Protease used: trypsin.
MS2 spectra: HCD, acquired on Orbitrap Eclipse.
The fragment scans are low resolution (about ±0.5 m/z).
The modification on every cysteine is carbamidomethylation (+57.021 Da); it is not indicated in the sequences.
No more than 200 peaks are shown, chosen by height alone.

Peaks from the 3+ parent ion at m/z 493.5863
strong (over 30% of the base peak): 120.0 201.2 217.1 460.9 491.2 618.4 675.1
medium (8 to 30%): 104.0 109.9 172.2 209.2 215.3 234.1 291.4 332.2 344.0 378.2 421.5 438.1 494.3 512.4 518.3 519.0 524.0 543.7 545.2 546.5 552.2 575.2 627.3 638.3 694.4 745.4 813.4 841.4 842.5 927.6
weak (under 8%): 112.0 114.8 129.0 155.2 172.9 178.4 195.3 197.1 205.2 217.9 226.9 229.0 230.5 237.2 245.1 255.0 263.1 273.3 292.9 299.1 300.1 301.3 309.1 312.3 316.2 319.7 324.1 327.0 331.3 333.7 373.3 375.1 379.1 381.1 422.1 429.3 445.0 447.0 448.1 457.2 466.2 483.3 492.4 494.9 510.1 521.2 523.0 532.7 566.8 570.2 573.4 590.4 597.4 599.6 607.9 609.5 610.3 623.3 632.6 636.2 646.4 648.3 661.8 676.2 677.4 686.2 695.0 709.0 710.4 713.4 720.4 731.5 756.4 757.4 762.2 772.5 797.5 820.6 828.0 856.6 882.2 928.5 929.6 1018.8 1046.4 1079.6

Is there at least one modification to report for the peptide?
No.

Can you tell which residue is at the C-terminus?
Lysine, symbol K.

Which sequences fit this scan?
DLWHAAFFLSGSK (very high)

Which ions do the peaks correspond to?
109.9 imm H, 120.0 imm F, 201.2 a2, 217.1 y2-NH3, 234.1 y2, 378.2 y4, 421.5 b7(2+), 491.2 y5, 492.4 y5+i, 524.0 y10-H2O(2+), 552.2 b4, 638.3 y6, 694.4 b6, 841.4 b7, 927.6 y9, 928.5 y9+i

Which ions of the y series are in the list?
y2, y4, y5, y6 and y9.

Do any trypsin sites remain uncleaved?
Missed sites: 0.

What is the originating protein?
Protein PHTF2 (PHTF2, Q8N3S3), residues 249 to 261.